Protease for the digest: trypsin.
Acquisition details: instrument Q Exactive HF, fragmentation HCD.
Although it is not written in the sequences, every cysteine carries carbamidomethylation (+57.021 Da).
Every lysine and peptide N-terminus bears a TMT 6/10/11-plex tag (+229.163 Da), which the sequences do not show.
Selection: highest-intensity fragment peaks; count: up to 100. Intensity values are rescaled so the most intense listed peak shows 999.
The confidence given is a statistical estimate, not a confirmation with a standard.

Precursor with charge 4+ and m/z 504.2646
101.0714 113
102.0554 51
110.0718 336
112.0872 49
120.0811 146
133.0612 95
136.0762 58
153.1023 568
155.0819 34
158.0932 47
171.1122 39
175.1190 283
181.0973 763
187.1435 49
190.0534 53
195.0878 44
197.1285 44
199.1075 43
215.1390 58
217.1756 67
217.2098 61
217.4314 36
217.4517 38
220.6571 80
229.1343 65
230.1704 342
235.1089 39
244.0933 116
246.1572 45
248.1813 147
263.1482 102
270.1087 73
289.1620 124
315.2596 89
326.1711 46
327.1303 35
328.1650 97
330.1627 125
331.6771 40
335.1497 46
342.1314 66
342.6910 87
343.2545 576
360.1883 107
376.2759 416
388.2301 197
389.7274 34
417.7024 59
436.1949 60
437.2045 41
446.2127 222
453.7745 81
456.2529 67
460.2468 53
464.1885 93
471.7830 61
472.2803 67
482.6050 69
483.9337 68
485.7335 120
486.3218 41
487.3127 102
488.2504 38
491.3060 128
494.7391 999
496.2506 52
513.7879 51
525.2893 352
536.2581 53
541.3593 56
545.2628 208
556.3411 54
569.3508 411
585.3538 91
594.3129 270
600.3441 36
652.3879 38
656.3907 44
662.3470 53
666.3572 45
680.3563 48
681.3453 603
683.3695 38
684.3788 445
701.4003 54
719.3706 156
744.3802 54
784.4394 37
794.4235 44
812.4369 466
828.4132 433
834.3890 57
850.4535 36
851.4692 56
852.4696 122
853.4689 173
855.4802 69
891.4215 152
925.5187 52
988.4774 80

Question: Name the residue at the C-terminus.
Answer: R (arginine).

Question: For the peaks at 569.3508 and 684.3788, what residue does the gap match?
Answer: Gap 115.0280: aspartate (D), residue mass 115.0269.

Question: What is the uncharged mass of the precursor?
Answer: Result 2013.029 Da; calc: (m/z − 1.00728) × 4.

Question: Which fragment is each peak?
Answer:
175.1190  y1+ +R
289.1620  y2+ +N
388.2301  y3+ +V
525.2893  y4+ +H
263.1482  y4++
662.3470  y5+ +H
331.6771  y5++
719.3706  y6+ +G
360.1883  y6++
834.3890  y7+ +D
417.7024  y7++
891.4215  y8+ +G
446.2127  y8++
988.4774  y9+ +P
494.7391  y9++
330.1627  y9+++
545.2628  y10++ +T
343.2545  b1+ +L
569.3508  b3+ +PE
684.3788  b4+ +D
812.4369  b5+ +Q
925.5187  b6+ +L
158.0932  y1-NH3+
437.2045  y8-H2O++
485.7335  y9-H2O++
536.2581  y10-H2O++
794.4235  b5-H2O+
315.2596  a1+
541.3593  a3+
784.4394  a5+
155.0819  int(PG)
171.1122  int(TP-CO)
181.0973  int(TP-H2O)
187.1435  int(LT-CO)
195.0878  int(GH)
197.1285  int(LT-H2O)
199.1075  int(TP)
215.1390  int(LT)
244.0933  int(DQ)
270.1087  int(PGD)
327.1303  int(PGDG)
342.1314  int(PED)
464.1885  int(PGDGH)
101.0714  Q immonium
102.0554  E immonium
110.0718  H immonium
112.0872  R-NH3 immonium
230.1704  intact tag

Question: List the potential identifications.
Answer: LPEDQLTPGDGHHVNR (0.99)

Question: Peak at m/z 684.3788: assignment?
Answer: m/z 684.3788 is b4+: the first 4 residues (LPED), charge 1+.